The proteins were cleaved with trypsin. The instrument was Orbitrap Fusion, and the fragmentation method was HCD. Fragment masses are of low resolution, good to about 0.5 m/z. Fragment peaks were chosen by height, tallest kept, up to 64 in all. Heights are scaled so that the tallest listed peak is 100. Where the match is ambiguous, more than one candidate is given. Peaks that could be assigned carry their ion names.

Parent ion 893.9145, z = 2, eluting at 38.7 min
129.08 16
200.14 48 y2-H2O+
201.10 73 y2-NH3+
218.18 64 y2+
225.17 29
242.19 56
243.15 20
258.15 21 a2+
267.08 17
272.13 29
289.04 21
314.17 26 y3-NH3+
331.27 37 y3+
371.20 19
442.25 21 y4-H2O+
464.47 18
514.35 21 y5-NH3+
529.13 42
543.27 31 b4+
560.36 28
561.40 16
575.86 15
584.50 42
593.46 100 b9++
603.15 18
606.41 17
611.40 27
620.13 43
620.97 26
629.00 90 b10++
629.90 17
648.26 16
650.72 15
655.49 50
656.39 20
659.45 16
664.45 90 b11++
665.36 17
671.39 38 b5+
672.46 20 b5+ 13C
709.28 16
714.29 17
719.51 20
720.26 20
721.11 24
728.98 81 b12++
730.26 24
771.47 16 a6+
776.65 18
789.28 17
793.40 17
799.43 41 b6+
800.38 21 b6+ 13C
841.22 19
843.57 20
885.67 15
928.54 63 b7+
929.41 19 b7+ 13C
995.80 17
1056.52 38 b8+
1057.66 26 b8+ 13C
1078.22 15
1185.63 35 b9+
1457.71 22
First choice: ERQEQQEQEAAELQA
Confidence: secure
Mods: none; Error: +0.8 ppm; Explained intensity: 52%; Bond coverage: 10 of 14; Cleavage: one end was not made by the enzyme; Order taken from the database: E1-E4, Q14-A15